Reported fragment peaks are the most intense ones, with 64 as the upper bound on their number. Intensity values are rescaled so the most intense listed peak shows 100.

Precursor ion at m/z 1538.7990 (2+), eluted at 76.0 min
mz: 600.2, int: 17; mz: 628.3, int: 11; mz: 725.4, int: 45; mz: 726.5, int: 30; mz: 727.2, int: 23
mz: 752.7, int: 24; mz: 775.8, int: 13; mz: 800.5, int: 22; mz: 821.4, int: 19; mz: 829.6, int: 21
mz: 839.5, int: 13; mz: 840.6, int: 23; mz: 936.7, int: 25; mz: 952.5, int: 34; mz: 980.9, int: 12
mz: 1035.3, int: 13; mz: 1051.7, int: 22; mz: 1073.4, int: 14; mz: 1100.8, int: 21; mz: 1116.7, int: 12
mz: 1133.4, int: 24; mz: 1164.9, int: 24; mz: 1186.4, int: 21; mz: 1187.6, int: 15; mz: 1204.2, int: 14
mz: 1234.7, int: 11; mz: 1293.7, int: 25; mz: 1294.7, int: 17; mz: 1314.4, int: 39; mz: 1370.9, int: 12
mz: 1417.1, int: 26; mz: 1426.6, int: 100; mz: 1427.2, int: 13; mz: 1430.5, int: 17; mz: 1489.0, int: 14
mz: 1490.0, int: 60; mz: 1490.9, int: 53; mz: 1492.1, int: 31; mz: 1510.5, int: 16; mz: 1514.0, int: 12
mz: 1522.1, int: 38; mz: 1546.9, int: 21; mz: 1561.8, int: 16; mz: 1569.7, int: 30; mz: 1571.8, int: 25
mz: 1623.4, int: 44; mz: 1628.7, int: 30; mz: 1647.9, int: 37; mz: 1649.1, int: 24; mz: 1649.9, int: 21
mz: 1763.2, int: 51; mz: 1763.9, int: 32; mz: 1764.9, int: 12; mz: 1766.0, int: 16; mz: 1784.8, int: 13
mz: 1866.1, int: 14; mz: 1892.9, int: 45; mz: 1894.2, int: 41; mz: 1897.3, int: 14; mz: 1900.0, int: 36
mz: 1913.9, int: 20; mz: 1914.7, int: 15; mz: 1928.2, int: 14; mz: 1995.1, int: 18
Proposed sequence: ILPEEDMPFLEDGTPVELVLNPLGVPSR
Match confidence: 90%
PTMs: none
Chemical formula: C139H222N32O44S
Backbone bonds with an ion: 9 of 27
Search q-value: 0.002
Measured neutral mass: 3075.583 Da
Order not fixed by the main ion series: I1-E11, G13-T14, P15-V16, E17-L18, L23-R28
Peaks accounted for:
y6 628.3
y7 725.4
y8-18 821.4
y8 839.5
y9 952.5
y10 1051.7
y12 1293.7
y12 isotope 1294.7
b11 1314.4
y14 1490.0
y14 isotope 1490.9
b14-18 1569.7
y16 1647.9
y16 isotope 1649.1
y17 1763.2

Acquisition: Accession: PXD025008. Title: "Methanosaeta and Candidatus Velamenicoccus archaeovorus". The digest was prepared with trypsin. How were the spectra acquired? On LTQ Orbitrap Velos, using CID. Expect fragment mass errors of up to 0.5 m/z.